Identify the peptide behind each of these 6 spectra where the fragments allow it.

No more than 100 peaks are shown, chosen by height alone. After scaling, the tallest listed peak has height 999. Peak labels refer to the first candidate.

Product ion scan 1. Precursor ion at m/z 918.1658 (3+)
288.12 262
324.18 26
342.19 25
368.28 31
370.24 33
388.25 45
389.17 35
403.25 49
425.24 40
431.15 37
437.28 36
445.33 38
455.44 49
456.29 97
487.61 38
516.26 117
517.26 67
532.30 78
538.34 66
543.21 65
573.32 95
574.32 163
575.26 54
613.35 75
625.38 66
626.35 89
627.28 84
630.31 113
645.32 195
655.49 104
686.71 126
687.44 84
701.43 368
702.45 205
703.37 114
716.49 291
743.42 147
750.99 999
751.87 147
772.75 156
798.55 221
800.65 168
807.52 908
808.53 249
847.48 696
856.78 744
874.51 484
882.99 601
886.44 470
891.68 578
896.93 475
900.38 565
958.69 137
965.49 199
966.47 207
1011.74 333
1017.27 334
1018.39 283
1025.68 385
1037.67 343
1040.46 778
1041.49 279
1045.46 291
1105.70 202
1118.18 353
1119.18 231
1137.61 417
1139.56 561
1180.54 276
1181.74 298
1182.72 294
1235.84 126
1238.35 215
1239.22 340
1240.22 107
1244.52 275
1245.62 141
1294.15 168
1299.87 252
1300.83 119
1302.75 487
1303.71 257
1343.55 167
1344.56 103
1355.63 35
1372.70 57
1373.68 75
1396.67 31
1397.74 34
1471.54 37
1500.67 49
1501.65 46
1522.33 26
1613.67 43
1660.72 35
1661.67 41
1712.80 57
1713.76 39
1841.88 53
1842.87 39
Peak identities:
543.21	y4
630.31	y5
743.42	y6
456.29	y8++
1040.46	y9
1139.56	y10
1025.68	y17++
1372.70	b11
686.71	b11++
1500.67	b12
750.99	b12++
1613.67	b13
807.52	b13++
1712.80	b14
856.78	b14++
1841.88	b15
1105.70	b19++
1235.84	b21++
1299.87	b22++
613.35	y5-NH3
1355.63	b11-NH3
798.55	b13-H2O++
1244.52	b10 or y21-NH3++
1041.49	y9 13C
1501.65	b12 13C
1713.76	b14 13C
1842.87	b15 13C
Suggested sequence: TFEIIVHQYIQQLVEPALSM(+15.99)LQK(+8.01) 99%
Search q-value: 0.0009
Precursor neutral mass: 2751.476 Da
Order not fixed by the main ion series: T1-V6, H7-Q11, P16-A17, M20-L21

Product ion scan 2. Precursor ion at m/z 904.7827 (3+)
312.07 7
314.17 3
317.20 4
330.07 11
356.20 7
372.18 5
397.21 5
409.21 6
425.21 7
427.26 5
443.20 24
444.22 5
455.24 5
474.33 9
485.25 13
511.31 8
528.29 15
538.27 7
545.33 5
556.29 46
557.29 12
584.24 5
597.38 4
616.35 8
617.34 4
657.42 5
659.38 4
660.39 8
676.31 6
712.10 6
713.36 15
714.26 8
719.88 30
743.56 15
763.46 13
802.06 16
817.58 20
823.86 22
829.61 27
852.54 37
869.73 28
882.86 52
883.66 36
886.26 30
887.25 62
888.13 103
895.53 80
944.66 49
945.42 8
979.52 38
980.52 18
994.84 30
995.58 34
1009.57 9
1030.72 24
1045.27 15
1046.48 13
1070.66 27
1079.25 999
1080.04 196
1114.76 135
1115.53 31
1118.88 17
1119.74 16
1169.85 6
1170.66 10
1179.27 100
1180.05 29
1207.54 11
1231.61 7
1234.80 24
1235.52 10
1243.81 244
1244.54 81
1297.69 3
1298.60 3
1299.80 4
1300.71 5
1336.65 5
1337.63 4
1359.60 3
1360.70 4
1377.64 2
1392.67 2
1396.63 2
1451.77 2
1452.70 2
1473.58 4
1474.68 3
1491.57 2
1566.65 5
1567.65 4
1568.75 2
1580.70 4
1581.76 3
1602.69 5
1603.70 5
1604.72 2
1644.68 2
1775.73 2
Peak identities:
852.54	y14++
888.13	y15++
944.66	y16++
994.84	y17++
1030.72	y18++
1079.25	y19++
719.88	y19+++
1114.76	y20++
1179.27	y21++
1243.81	y22++
829.61	y22+++
556.29	b5
557.29	b5 13C
Suggested sequence: IIEEAPATIATPAVFEH(+57.02)MEQC(+57.02)AVK 35%; else IIEEAPATIATPAVFEHM(+57.02)EQC(+57.02)AVK 20%; else IIEEAPATIATPAVFEHME(+57.02)QC(+57.02)AVK 10%; else IIEEAPATIATPAVFE(+57.02)HMEQC(+57.02)AVK 5%
The fragments leave the site open.
Precursor neutral mass: 2711.326 Da

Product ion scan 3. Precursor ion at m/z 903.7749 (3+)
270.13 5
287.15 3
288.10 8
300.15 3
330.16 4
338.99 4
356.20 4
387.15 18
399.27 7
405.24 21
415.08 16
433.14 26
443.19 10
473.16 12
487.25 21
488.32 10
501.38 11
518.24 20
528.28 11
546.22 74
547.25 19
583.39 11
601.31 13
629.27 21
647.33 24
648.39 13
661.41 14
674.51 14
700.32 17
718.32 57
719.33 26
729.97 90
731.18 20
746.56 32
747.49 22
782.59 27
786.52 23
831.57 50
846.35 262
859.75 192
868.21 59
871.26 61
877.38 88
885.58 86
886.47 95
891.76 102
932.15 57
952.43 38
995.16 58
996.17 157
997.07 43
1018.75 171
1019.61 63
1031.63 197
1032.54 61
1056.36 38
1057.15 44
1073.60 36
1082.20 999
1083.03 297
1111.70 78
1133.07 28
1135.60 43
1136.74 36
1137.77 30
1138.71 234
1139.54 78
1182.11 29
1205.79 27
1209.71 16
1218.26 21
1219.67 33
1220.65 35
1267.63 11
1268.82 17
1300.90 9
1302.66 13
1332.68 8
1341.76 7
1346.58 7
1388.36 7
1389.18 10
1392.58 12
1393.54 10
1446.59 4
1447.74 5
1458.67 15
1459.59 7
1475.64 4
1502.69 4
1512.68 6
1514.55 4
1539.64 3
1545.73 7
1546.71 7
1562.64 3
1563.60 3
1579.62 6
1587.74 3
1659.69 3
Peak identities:
746.56	y12++
831.57	y14++
996.17	y17++
1031.63	y18++
1082.20	y19++
1138.71	y20++
846.35	y22+++
433.14	b4
546.22	b5
647.33	b6
718.32	b7
891.76	b17++
487.25	y4-NH3
1111.70	y9-NH3
629.27	b6-H2O
518.24	a5
547.25	b5 13C
648.39	b6 13C
719.33	b7 13C
Suggested sequence: DGPYITAEEAVAVYTTTVHWLESR as its M+1 isotope 90%
Precursor neutral mass: 2708.303 Da (M+1 peak)
Order not fixed by the main ion series: D1-G2, P3-Y4, E8-A10, V11-A12, V13-T17, V18-R24

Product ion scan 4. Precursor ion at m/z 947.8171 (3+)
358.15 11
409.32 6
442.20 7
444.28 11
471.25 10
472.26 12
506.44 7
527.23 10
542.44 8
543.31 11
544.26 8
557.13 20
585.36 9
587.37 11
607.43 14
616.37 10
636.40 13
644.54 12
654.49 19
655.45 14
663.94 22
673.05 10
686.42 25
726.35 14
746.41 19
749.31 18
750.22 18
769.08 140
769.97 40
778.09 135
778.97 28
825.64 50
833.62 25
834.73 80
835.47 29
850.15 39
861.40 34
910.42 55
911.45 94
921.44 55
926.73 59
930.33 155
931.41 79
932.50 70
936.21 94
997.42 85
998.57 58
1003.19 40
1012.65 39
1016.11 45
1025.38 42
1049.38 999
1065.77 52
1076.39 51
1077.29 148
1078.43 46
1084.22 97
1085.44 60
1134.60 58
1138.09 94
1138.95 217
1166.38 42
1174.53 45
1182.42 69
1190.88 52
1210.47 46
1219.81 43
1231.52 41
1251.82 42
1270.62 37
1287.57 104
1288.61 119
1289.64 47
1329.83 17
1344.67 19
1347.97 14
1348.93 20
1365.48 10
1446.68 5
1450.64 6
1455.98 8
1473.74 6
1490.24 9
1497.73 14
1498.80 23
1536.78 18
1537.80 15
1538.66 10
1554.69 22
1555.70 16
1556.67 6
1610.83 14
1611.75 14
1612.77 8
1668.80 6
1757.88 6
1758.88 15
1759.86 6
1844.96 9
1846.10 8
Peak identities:
557.13	y4
997.42	y8
1084.22	y9
1231.52	y10
1554.69	y13
778.09	y13++
834.73	y14++
1190.88	y20++
1174.53	b11
1287.57	b12
769.08	y13-H2O++
1077.29	y18-NH3++
1270.62	b12-NH3
998.57	y8 13C
1555.70	y13 13C
Suggested sequence: EFGAGPLFNQILPLLM(+15.99)SPTLEDQER(+10.01) 90%
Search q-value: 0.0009
Precursor neutral mass: 2840.429 Da
Order not fixed by the main ion series: E1-G5, P6-I11, P13-L15, P18-E21, D22-R25

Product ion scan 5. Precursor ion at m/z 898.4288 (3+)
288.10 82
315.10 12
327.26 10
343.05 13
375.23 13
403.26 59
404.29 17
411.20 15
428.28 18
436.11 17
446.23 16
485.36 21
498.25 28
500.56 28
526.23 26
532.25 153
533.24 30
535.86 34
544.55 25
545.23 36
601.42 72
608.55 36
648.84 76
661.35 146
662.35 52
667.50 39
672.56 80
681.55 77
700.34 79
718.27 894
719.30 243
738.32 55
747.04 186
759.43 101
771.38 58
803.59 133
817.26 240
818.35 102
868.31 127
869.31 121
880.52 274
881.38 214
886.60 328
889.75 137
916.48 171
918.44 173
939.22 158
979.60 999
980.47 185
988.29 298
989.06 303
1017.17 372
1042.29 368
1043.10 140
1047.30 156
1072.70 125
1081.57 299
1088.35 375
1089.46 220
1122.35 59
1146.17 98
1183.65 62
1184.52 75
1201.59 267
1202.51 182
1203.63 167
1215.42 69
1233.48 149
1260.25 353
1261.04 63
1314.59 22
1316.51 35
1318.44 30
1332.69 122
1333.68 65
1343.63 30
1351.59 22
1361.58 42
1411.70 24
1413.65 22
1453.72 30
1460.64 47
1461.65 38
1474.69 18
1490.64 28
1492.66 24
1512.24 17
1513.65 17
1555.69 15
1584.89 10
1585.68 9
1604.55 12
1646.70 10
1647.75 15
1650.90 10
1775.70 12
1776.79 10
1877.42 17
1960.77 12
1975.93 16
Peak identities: no ion series assigned
Suggested sequence: unassigned
Precursor neutral mass: 2692.265 Da

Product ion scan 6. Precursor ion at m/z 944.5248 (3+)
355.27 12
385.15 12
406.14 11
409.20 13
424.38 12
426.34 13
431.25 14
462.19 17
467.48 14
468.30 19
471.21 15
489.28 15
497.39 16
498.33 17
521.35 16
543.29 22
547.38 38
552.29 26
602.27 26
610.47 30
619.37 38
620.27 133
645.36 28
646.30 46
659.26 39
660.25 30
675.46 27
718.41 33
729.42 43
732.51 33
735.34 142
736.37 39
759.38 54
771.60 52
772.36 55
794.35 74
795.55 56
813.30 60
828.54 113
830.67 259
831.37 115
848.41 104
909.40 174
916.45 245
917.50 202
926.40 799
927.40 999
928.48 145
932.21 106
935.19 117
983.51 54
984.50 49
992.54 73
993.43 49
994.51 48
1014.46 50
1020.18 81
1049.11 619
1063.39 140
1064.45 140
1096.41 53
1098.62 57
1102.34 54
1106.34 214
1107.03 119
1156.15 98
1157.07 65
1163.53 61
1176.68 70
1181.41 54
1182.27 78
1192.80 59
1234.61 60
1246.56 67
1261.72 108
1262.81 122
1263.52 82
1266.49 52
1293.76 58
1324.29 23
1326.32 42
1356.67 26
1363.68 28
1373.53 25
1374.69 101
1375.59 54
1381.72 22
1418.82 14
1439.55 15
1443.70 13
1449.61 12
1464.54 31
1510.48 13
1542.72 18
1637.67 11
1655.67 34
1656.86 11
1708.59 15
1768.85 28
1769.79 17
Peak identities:
620.27	y5
735.34	y6
848.41	y7
1063.39	y9
1176.68	y10
645.36	y11++
729.42	y13++
1246.56	b12
1374.69	b13
828.54	b16++
1768.85	b17
992.54	b19++
1049.11	b20++
1106.34	b21++
1261.72	b24++
1326.32	b25++
602.27	y5-H2O
831.37	y7-NH3
1356.67	b13-H2O
983.51	b19-H2O++
1375.59	b13 13C
1769.79	b17 13C
Suggested sequence: AAMEALVVEVTK(+4.03)QPAIISQLDPVNER(+6.02) 99%
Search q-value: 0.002
Precursor neutral mass: 2830.553 Da
Order not fixed by the main ion series: A1-K12, P14-A15, S18-Q19, P22-N24

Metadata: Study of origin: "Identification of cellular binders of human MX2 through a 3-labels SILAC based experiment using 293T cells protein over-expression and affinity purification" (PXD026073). Biological source: Homo sapiens. SILAC-labelled 293T cells transfected with tagged constructs; streptavidin affinity purification; pooled samples on SDS-PAGE, in-gel trypsin digestion; nanoLC C18 reversed phase, Orbitrap Velos Pro, data-dependent Top20 CID. The proteins had been digested by trypsin. Which instrument? LTQ Orbitrap Velos. Fragments were measured at unit resolution, so match them within 0.5 m/z.